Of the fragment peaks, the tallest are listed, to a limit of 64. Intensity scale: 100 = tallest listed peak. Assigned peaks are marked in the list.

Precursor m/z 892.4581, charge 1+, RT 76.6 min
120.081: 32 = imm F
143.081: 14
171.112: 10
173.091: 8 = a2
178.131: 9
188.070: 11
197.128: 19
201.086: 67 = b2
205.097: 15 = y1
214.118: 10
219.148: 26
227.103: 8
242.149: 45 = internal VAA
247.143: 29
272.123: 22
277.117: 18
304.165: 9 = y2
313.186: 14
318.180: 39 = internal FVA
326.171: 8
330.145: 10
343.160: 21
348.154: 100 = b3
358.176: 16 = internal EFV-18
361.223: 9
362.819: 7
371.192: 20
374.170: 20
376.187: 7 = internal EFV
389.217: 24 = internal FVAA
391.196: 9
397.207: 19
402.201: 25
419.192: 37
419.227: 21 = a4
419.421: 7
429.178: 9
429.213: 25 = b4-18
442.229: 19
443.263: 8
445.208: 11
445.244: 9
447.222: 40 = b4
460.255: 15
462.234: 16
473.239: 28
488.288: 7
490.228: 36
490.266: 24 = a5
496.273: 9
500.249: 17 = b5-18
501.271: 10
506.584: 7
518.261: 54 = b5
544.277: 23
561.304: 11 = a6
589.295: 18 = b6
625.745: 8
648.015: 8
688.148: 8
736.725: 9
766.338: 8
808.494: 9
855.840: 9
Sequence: AEFVAAVW (99%)
Mods: none | Theoretical neutral mass: 891.4491 Da | Precursor mass error: +2.0 ppm | Share of listed intensity explained: 47% | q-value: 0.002 | Measured neutral mass: 891.451 Da

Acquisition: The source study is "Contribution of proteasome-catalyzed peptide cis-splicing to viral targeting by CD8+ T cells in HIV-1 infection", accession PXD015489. The sample was taken from Homo sapiens. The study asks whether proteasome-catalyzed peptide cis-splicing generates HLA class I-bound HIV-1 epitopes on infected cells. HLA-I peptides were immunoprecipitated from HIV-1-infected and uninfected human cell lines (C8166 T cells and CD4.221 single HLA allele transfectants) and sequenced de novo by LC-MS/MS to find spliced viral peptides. Sample details: strain: C8166; material: T cell line cells; treatment: HIV-1 IIIB infection; extract: HLA class I-bound peptides (W6/32 immunoprecipitation). The peptides went into the measurement without being digested by a protease. The spectra were recorded on Orbitrap Fusion Lumos.